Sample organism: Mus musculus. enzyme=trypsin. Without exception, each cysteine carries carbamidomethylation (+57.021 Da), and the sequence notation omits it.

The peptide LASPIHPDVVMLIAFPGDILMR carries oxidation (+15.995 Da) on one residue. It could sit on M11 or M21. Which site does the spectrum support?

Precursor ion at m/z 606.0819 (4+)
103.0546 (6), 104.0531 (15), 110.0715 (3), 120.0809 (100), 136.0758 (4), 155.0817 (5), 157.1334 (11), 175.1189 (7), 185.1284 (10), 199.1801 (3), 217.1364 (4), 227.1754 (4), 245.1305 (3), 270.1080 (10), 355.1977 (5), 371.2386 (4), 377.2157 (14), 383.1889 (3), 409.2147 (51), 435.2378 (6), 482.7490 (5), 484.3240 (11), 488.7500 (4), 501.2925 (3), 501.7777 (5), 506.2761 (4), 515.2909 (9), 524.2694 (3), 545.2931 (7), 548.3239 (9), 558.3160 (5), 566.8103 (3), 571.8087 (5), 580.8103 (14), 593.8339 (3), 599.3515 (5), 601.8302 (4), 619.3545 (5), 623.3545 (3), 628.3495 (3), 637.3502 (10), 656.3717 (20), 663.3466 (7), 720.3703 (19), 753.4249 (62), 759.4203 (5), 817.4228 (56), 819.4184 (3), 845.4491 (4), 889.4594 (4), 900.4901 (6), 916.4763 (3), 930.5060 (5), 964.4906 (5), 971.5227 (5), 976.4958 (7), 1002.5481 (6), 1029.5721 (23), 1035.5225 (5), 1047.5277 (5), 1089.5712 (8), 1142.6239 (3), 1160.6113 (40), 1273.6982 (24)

On the basis of y7++ at 409.2147, y7+ at 817.4228 and b11+ at 1160.6113, the site that fits is M21, not M11. It sits on M21: LASPIHPDVVMLIAFPGDILM(ox)R.

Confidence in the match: 0.99
Ions assigned: 104.0531 is imm M; 110.0715 is imm H; 120.0809 is imm F; 155.0817 is int. PG; 157.1334 is a2+; 175.1189 is y1+; 185.1284 is b2+; 199.1801 is int. LI-CO; 217.1364 is int. ML-CO; 227.1754 is int. LI; 245.1305 is int. ML; 270.1080 is int. PGD; 371.2386 is y3-CH4SO+; 377.2157 is y7-CH4SO++; 383.1889 is int. PGDI; 409.2147 is y7++; 435.2378 is y3+; 482.7490 is y8++; 484.3240 is y4-CH4SO+; 515.2909 is b10++; 548.3239 is y4+; 571.8087 is b11-H2O++; 580.8103 is b11++; 599.3515 is y5-CH4SO+; 601.8302 is precursor-NH3++++; 619.3545 is b6+; 628.3495 is b12-H2O++; 637.3502 is b12++; 656.3717 is y6-CH4SO+; 663.3466 is y5+; 720.3703 is y6+; 753.4249 is y7-CH4SO+; 817.4228 is y7+; 900.4901 is y8-CH4SO+; 930.5060 is b9+; 964.4906 is y8+; 1029.5721 is b10+; 1035.5225 is y9+; 1160.6113 is b11+; 1273.6982 is b12+